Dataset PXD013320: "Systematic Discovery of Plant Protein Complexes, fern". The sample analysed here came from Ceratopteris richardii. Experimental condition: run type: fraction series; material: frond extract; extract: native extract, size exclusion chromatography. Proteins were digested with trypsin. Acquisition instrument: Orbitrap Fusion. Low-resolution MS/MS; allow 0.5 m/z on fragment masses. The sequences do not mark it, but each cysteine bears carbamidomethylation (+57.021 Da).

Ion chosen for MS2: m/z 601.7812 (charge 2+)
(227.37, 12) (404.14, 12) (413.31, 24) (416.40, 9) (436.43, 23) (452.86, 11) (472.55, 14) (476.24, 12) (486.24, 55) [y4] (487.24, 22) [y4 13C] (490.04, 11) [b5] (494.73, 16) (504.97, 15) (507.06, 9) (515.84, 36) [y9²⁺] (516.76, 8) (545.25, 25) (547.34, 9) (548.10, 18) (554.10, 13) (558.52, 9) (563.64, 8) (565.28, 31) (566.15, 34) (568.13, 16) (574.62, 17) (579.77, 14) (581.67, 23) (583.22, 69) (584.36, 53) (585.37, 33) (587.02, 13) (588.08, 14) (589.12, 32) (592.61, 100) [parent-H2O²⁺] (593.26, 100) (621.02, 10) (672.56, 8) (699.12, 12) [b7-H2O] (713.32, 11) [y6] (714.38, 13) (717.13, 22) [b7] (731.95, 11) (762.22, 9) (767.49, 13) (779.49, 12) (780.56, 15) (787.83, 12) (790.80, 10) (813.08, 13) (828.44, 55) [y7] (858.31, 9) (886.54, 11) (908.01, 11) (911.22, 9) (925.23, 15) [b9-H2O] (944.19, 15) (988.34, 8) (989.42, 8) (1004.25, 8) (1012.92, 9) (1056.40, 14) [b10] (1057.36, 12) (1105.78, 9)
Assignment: GDSDDINPELK - 99%
Modifications: none
Formula: C49H79N13O22
Theoretical neutral mass: 1201.5463 Da
Precursor error: +1.3 ppm
Share of listed intensity explained: 27%
Bonds covered: 5 of 10
Organism: Ceratopteris richardii
Precursor neutral mass: 1201.548 Da
Residues whose order the peaks leave open: G1-D2, S3-D4, I6-N7, P8-L10